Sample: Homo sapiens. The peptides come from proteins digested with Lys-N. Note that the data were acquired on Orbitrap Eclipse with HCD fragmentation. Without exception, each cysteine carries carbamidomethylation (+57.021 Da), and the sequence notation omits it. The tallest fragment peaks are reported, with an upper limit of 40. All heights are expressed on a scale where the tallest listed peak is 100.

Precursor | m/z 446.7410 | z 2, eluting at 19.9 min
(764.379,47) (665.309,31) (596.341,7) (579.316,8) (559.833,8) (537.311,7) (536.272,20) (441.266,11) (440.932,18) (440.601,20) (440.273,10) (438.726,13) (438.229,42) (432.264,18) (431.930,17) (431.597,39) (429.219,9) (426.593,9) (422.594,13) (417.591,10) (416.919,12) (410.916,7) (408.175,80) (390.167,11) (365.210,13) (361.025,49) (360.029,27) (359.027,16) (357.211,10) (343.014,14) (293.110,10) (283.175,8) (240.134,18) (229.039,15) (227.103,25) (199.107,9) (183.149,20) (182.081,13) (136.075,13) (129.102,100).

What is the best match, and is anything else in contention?
KVEKPEY
Chance of being right: 99%

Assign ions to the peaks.
136.08: Imm-Y, 182.08: y1, 293.11: y2-H2O, 357.21: b3, 390.17: y3-H2O, 408.18: y3, 438.23: parent-NH3++, 536.27: y4, 665.31: y5, 764.38: y6

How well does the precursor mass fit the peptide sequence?
m/z (calc) = 446.7424; error = -3.1 ppm.